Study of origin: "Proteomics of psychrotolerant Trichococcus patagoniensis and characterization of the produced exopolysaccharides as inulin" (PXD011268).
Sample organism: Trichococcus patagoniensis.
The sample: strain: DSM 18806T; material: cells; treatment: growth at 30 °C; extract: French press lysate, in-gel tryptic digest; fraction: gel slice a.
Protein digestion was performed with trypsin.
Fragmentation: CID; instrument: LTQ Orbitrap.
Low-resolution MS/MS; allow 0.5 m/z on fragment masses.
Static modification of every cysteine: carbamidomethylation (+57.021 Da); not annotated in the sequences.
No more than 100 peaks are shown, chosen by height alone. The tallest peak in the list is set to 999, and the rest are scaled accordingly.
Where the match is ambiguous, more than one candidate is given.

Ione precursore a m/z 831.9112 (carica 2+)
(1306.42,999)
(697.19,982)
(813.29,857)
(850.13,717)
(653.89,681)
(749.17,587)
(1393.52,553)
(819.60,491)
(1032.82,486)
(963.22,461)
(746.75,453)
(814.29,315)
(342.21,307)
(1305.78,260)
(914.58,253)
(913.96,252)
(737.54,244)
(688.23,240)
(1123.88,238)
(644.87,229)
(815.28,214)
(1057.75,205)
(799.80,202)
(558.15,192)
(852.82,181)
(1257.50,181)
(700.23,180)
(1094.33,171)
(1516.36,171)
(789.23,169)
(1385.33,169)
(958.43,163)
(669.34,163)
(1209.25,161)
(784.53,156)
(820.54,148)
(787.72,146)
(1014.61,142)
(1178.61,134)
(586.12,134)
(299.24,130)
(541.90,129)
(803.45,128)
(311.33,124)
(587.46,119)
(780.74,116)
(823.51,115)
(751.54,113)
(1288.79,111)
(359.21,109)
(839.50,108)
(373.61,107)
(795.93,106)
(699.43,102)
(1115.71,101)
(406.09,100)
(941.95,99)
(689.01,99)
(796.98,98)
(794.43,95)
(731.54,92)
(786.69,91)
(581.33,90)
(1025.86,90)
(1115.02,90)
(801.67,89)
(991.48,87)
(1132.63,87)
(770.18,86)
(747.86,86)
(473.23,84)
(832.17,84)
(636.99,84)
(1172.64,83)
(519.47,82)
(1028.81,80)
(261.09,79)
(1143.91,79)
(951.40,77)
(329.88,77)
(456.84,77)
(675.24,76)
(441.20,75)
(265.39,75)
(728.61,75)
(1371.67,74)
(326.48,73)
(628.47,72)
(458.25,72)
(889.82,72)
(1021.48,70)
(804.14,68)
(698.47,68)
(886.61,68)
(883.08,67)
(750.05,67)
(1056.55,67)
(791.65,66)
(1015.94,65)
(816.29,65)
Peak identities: y3 +QMK 406.09, y6 +N[Deamidated]DI 749.17, y7 +T 850.13, y8 +L 963.22, y9 +M 1094.33, y10 +D 1209.25, y11 +P 1306.42, y11++ 653.89, y12 +S 1393.52, y12++ 697.19, y13++ +V 746.75, y14++ +L 803.45, b7 700.23, b8 +L 813.29, b12 1257.50, b13 +Q 1385.33, b14 +M 1516.36, y2-NH3 261.09, y6 13C 750.05, b8 13C 814.29
Candidate: GLVSPDMLTN[Deamidated]DIQMK 90%
Modified residues: deamidation on N10 | Matched intensity: 44% | Bonds covered: 12 of 14 | From protein: Trigger factor (tig, A0A2T5ILQ5) | Protein positions: 399-413 | Species: Trichococcus patagoniensis